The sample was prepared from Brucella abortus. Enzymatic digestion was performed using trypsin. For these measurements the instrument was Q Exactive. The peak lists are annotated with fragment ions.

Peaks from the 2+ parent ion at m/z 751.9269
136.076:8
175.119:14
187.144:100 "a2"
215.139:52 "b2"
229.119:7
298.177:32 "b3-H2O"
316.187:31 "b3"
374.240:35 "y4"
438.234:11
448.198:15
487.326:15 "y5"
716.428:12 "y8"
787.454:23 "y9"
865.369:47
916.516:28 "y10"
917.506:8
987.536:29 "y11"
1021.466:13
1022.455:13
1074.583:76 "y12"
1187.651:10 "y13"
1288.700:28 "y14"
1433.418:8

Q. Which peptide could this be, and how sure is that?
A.
1. TITLSAEASAAIGLGK | confident, 99%

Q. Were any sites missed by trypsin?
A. Missed sites: 0.

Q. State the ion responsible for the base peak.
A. You are looking at a2 at m/z 187.144, which corresponds to the first 2 residues (TI), charge 1+, minus CO.

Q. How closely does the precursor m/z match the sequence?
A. A theoretical m/z of 751.9249 puts the error at +2.7 ppm.

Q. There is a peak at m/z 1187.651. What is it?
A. The annotation at m/z 1187.651 is y13, which stands for the last 13 residues (LSAEASAAIGLGK), charge 1+.